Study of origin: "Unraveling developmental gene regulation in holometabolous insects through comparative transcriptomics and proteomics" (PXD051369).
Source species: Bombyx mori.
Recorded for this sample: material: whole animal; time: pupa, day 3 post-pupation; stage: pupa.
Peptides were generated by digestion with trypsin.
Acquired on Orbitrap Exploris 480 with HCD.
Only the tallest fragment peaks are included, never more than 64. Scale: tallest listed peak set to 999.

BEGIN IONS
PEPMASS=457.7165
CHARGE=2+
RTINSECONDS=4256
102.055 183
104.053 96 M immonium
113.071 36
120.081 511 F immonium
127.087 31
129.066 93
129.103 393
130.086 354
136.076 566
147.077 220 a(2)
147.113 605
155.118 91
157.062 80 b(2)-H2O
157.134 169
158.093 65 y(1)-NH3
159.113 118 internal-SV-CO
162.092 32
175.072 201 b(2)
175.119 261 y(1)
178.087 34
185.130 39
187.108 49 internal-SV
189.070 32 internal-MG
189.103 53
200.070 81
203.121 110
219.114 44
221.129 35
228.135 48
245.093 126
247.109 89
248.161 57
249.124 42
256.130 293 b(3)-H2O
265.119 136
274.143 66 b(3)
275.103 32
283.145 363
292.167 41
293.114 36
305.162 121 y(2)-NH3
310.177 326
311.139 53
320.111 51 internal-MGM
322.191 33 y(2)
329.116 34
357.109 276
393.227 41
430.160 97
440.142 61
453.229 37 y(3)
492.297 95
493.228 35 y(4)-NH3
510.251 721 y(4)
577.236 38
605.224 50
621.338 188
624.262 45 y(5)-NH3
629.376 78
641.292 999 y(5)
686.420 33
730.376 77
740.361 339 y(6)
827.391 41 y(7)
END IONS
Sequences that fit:
1) SSVMGMFR (0.99)
PTMs: none; Formula: C38H63N11O11S2; Calculated mass: 913.4150 Da